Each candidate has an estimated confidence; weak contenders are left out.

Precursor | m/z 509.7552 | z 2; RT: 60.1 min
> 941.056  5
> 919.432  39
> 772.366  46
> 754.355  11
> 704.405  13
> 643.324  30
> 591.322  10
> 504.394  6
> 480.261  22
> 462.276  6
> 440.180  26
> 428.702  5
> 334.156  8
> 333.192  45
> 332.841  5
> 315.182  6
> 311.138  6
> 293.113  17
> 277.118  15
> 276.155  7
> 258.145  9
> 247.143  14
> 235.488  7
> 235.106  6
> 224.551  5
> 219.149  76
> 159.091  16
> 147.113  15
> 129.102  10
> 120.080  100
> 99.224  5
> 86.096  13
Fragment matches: y1+ +K 147.113, y2+ +W 333.192, y3+ +F 480.261, y4+ +Y 643.324, y5+ +E 772.366, y6+ +F 919.432, b2+ +VF 247.143, y1-H2O+ 129.102, y2-H2O+ 315.182, y5-H2O+ 754.355, a2+ 219.149, internal FE 277.118, internal EY 293.113, internal YF 311.138, internal FW 334.156, internal FEY 440.180, imm(F) 120.080, imm(W) 159.091
Possible sequences: {"VFEYFWK": 0.99}
Mods: none
Theoretical neutral mass: 1017.4960 Da
Precursor mass error: -0.2 ppm
Matched intensity: 83%
Observed mass: 1017.496 Da
Order not shown by the fragments: none

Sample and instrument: Species: Arabidopsis thaliana. Sample conditions: material: seedlings; time: 1 week old; genotype: wild type; treatment: GFP-Trap pull-down; extract: GFP-Trap immunoprecipitate, on-bead digest. Digestion protease: trypsin. MS instrument: Orbitrap Eclipse | fragmentation: HCD.